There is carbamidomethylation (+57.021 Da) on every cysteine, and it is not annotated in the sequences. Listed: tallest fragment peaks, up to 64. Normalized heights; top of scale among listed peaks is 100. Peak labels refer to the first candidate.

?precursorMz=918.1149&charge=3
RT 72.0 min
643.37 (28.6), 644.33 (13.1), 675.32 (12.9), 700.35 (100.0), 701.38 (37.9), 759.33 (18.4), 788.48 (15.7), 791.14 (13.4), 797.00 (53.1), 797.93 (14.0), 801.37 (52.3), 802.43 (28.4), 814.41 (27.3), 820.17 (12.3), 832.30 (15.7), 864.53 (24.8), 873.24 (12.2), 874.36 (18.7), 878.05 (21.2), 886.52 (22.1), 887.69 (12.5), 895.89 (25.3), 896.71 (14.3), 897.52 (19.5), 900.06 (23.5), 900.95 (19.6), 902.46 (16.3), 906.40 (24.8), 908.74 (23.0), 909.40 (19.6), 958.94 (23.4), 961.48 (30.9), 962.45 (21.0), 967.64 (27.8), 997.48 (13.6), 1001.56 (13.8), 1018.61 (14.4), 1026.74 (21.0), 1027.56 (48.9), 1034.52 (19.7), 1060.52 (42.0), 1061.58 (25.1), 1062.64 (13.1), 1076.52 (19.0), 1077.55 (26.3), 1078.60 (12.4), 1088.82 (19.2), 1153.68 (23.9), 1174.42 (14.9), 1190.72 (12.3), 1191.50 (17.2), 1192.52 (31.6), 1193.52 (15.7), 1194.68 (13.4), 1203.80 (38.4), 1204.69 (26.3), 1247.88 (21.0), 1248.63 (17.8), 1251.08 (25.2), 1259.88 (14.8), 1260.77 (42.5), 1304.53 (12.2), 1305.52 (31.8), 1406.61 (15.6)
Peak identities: 643.37 [y6], 700.35 [y7], 801.37 [y8], 1001.56 [y10], 1026.74 [y19(2+)], 1076.52 [y20(2+)], 814.41 [b8], 961.48 [b9], 1060.52 [b10], 1203.80 [b23(2+)], 897.52 [y9-NH3], 644.33 [y6 iso1], 802.43 [y8 iso1], 962.45 [b9 iso1], 1061.58 [b10 iso1]
Possible sequences:
  QGAACNVLFVNSVDM(ox)ESLTGPQAISK (confidence 0.90)
Modifications: oxidation on M15 | Formula: C116H190N32O41S2 | Monoisotopic mass: 2751.3208 Da | Error: +0.8 ppm | Matched intensity: 32% | Bond coverage: 10 of 25 | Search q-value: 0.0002 | From protein: Tensin-1 (Tns1, E9Q0S6) | Position in protein: 1748-1773 | Protein's organism: Mus musculus | Neutral mass: 2751.323 Da | Order taken from the database: Q1-N6, N11-E16, S17-L18, P21-A23, I24-K26

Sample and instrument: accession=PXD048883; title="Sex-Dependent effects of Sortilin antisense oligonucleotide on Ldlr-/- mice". Origin (species): Mus musculus. Conditions of this sample: material: aortic arch; genotype: Ldlr knockout; medium: high-fat diet; time: 15 weeks of treatment; treatment: control antisense oligonucleotide (ASO-CT). The enzyme used for digestion was trypsin. Acquisition: CID on Orbitrap Fusion Lumos. Fragment masses are of low resolution, good to about 0.5 m/z.